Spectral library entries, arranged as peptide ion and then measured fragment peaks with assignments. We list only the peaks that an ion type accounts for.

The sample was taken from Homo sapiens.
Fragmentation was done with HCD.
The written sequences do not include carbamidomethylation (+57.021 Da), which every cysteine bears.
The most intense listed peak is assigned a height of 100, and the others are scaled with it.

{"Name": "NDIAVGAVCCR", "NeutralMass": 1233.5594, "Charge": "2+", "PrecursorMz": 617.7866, "mzs": [722.3078, 892.4131, 86.0972, 230.0774, 343.1617, 129.1027, 821.3759, 414.2015, 175.1195, 594.2490, 665.2844, 202.0828, 1005.4971, 495.1821, 229.1190, 133.0430, 201.1236, 315.1677, 185.1295, 157.0968, 326.1374, 335.1506, 325.1523, 143.1179, 228.1341, 87.0561, 171.1134], "intensities": [100, 91, 86, 78, 72, 65, 53, 27, 18, 15, 15, 14, 13, 12, 12, 9, 6, 5, 5, 4, 4, 4, 4, 4, 4, 4, 4], "ann": ["y6", "y8", "immonium L/I", "b2", "b3", "internal-VG-CO", "y7", "b4", "y1", "y4", "y5", "a2", "y9", "y3", "internal-DI", "immonium C(cam)", "internal-DI-CO", "a3", "internal-IA", "internal-VG", "b3-NH3", "y2", "b3-H2O", "internal-AV-CO", "internal-AVG", "a1", "internal-AV"]}
Confidence: 99%

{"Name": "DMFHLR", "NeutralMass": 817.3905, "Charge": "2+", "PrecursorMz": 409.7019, "mzs": [572.3294, 425.2612, 219.0794, 288.2024, 175.1187, 120.0808, 286.6682, 285.1342, 110.0714, 247.0744, 398.2173, 555.3028, 251.1495, 352.1883, 271.1764, 158.0926, 257.1389, 229.0634, 223.1543, 703.3704, 157.1077, 554.3178], "intensities": [100, 69, 53, 40, 37, 28, 24, 22, 15, 13, 8, 8, 7, 6, 6, 4, 4, 3, 2, 2, 2, 1], "ann": ["y4", "y3", "a2", "y2", "y1", "immonium F", "y4++", "internal-FH", "immonium H", "b2", "internal-FHL", "y4-NH3", "internal-HL", "y5++", "y2-NH3", "y1-NH3", "internal-FH-CO", "b2-H2O", "internal-HL-CO", "y5", "y1-H2O", "y4-H2O"]}
Confidence: 99%

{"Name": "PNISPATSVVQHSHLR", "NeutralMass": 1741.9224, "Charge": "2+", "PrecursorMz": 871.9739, "mzs": [1331.7260, 212.1045, 666.3677, 325.1896, 412.2216, 709.8820, 1418.7609, 876.4822, 863.4701, 1163.6240, 1062.5959, 649.3561, 777.4155, 512.2991, 384.2281, 862.9717, 394.2119, 175.1207, 766.9297, 1234.6809, 975.5623, 395.1991, 425.2657, 766.4268, 297.1929, 1531.8536, 657.8639, 823.4473, 184.1095, 167.0825, 315.1697, 288.2039, 201.1244, 270.1459, 657.3660, 110.0725, 185.0938], "intensities": [100, 81, 47, 40, 38, 36, 33, 23, 22, 20, 19, 16, 16, 13, 13, 13, 13, 12, 11, 10, 10, 9, 8, 7, 4, 4, 4, 4, 4, 3, 3, 3, 3, 2, 2, 2, 2], "ann": ["y12", "b2", "y12++", "b3", "b4", "y13++", "y13", "y7", "parent-NH3++", "y10", "y9", "y5", "y6", "y4", "a4", "parent-H2O++", "b4-H2O", "y1", "y14++ M+1", "y11", "y8", "b4-NH3", "y3", "y14++", "a3", "y14", "y12-NH3++", "y15++", "a2", "internal-SP-H2O", "internal-NIS", "y2", "internal-IS", "internal-PAT", "y12-H2O++", "immonium H", "internal-SP"]}
Confidence: 99%

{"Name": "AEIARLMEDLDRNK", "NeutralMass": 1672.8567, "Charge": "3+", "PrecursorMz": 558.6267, "mzs": [737.3954, 173.0921, 680.8532, 201.0869, 801.9160, 728.8839, 323.1875, 102.0553, 645.3669, 728.3907, 532.2844, 491.9330, 760.3940, 147.1127, 417.2563, 792.9127, 129.1024, 672.3430, 1029.5028, 654.3934, 209.1320, 889.4370, 104.0532, 130.0863, 671.8491, 534.9474, 380.7008, 785.4294, 541.3105, 764.8827, 764.3834, 341.2286, 914.4800, 515.2587, 314.1715], "intensities": [100, 68, 51, 48, 24, 22, 17, 16, 16, 14, 12, 11, 11, 11, 10, 10, 10, 9, 9, 9, 8, 8, 7, 7, 6, 6, 6, 6, 5, 5, 4, 3, 3, 3, 3], "ann": ["y12++", "a2", "y11++", "b2", "y13++", "y12-NH3++", "y5++", "immonium E", "y5", "y12-H2O++", "y4", "y12+++", "y6", "y1", "y3", "y13-H2O++", "y1-H2O", "y11-NH3++", "b9", "b6", "y3++", "y7", "immonium M", "y1-NH3", "y11-H2O++", "y13+++", "y6++", "b7", "b5", "b13++ M+1", "b13++", "internal-IAR", "b8", "b9++", "b3"]}
Confidence: 99%